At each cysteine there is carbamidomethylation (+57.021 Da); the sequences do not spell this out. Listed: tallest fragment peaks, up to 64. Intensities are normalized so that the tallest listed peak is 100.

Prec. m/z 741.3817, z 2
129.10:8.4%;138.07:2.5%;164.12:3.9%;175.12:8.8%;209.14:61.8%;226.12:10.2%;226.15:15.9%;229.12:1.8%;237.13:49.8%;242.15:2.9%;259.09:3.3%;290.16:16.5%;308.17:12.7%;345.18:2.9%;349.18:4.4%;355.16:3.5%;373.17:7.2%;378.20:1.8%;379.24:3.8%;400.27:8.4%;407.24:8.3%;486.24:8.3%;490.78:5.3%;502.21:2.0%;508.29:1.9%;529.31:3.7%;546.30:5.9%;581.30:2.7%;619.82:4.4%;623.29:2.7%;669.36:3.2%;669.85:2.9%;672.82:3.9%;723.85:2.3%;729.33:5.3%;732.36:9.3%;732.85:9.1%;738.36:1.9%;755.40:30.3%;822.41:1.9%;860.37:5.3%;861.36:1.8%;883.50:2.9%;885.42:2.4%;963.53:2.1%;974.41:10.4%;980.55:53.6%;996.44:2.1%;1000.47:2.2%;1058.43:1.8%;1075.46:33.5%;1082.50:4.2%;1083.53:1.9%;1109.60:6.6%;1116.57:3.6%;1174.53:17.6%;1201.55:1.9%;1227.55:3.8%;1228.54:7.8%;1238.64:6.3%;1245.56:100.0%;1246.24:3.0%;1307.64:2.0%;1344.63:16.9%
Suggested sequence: GSVEEPKPEEPKR
Assignment confidence: 0.99
Theoretical neutral mass: 1480.7522 Da
Matched intensity: 28%
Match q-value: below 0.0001
Species: Homo sapiens
Neutral mass: 1480.749 Da
Peak annotations: 175.12 (y1), 226.12 (b3-H2O), 345.18 (a4), 355.16 (b4-H2O), 373.17 (b4), 378.20 (y6²⁺), 400.27 (y3), 490.78 (y8²⁺), 502.21 (b5), 529.31 (y4), 546.30 (y9-H2O²⁺), 581.30 (internal PKPEE), 619.82 (y10²⁺), 669.36 (y11²⁺), 755.40 (y6), 883.50 (y7), 963.53 (y8-NH3), 980.55 (y8), 1082.50 (b10), 1109.60 (y9), 1238.64 (y10), 1307.64 (b12)

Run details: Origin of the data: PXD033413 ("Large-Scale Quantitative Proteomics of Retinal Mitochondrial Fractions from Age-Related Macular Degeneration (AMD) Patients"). organism=Homo sapiens. Recorded for this sample: material: retinal pigment epithelium, organelle-enriched fraction; clinical group: early AMD (Minnesota Grading System stage 2). The proteins were cleaved with trypsin. The instrument was Orbitrap Fusion Lumos.